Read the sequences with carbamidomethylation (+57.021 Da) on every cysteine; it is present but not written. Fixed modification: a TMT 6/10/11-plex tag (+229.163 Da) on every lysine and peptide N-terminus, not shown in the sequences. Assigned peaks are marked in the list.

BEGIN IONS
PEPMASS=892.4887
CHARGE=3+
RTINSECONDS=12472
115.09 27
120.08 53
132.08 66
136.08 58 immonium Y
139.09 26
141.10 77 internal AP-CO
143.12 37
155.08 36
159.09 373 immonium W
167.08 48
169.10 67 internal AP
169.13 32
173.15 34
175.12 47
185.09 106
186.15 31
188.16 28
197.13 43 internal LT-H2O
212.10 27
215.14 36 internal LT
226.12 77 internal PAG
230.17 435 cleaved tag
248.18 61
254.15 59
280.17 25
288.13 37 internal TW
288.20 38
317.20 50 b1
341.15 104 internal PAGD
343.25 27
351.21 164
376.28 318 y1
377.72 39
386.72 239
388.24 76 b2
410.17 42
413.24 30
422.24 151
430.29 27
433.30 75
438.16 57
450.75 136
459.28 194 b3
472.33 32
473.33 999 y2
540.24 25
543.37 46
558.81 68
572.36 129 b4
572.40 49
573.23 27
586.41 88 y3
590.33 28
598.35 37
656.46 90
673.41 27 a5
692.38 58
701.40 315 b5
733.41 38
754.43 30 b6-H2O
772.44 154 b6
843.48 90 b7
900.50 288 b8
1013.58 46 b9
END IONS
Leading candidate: SAALEAAGLTTWAPAGDNYLPK
Posterior probability: 99%
Alternatives: none
Modified residues: only the fixed ones; Elemental formula: C116[13C]8H193N27[15N]2O36; Calculated mass: 2674.4372 Da; Error: +2.6 ppm; Backbone bonds with an ion: 12 of 21

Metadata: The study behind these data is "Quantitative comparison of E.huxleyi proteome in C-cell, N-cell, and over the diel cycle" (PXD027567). The sample comes from Emiliania huxleyi. The enzyme used for digestion was trypsin. Acquisition details: instrument Q Exactive HF, fragmentation HCD.